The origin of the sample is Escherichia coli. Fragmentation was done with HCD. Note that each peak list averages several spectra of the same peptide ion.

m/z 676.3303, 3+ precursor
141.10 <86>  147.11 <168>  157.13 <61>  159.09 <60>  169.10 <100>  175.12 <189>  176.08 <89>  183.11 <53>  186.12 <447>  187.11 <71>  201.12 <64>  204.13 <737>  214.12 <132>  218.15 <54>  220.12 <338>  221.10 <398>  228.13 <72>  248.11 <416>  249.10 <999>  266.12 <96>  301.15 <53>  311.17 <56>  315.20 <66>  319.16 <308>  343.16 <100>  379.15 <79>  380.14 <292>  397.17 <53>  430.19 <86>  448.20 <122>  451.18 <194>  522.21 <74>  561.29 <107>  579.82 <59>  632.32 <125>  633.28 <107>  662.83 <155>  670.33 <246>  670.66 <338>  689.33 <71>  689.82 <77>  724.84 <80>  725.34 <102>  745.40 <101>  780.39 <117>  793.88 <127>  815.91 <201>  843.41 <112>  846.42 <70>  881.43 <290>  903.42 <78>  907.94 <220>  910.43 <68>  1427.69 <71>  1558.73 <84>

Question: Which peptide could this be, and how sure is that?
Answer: QHMAAQSDRWALALEDGK - near certain

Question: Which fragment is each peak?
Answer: b2-NH3 249.10 | y2 204.13 | y2-H2O 186.12 | b2-H2O 248.11 | parent-NH3+++ 670.66 | y3 319.16 | b3-NH3 380.14 | y16++ 881.43 | parent-H2O+++ 670.33 | y15++ 815.91 | b4-NH3 451.18 | y1 147.11 | y6 632.32 | y4 448.20 | y14++ 780.39 | y5 561.29 | b11-NH3++ 633.28 | b13-NH3++ 725.34 | b2 266.12 | y4-H2O 430.19 | b13-H2O++ 724.84 | b3-H2O 379.15 | b16-H2O++ 903.42 | b12-NH3++ 689.82 | b5-NH3 522.21 | b12-H2O++ 689.33 | y2-NH3 187.11 | imm(W) 159.09 | y10++ 579.82 | y3-H2O 301.15 | b3 397.17